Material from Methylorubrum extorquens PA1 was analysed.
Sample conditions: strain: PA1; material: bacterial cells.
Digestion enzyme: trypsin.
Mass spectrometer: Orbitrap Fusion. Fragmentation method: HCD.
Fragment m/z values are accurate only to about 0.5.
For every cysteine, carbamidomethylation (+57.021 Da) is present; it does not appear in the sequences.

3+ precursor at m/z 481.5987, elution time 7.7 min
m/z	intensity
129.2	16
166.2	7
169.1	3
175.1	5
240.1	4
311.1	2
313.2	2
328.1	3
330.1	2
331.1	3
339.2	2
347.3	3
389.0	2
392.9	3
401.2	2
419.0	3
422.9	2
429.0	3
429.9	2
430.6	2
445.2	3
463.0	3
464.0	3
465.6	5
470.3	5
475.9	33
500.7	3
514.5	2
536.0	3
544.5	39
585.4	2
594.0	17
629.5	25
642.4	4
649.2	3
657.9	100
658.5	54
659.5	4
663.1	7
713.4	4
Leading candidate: KGAVSAAQAAQERR (99%)
Modifications: none
Share of listed intensity explained: 66%
Protein match: Serine--tRNA ligase (serS, A9VY49)
Neutral mass: 1441.774 Da
Order not shown by the fragments: S5-A6, Q8-A9, A10-E12
Peak annotations: 129.2 (b3++), 175.1 (y1), 240.1 (b3-NH3), 313.2 (y2-H2O), 331.1 (y2), 339.2 (b4-NH3), 392.9 (b9++), 475.9 (precursor-H2O+++), 514.5 (b6), 544.5 (y10++), 585.4 (b7), 594.0 (y11++), 629.5 (y12++), 642.4 (y5-NH3), 657.9 (y13++)